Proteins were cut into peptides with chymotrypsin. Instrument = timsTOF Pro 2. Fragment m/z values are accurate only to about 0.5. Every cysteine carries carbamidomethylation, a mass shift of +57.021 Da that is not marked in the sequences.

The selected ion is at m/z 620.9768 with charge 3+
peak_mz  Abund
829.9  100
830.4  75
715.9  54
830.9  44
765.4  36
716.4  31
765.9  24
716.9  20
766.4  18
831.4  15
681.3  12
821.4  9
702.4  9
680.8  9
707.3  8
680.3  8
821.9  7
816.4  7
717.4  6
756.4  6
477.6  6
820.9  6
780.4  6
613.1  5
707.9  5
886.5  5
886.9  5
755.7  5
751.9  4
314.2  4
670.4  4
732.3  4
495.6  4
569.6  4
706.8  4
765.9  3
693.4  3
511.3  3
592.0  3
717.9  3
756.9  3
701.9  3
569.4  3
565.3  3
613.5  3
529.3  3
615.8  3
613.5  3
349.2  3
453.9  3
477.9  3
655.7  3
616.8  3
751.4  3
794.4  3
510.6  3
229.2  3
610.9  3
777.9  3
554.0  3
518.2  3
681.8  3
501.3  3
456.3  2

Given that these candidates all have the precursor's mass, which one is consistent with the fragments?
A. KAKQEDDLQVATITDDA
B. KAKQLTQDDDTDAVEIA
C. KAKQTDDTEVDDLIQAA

It is B, KAKQLTQDDDTDAVEIA. Matches among the b and y ions: 5 for A, 11 for B and 4 for C.

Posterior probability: 0.99
Annotation: 314.2 = y3-H2O | 456.3 = b4 | 569.4 = b5 | 670.4 = b6 | 715.9 = b13++ | 765.4 = b14++ | 829.9 = b15++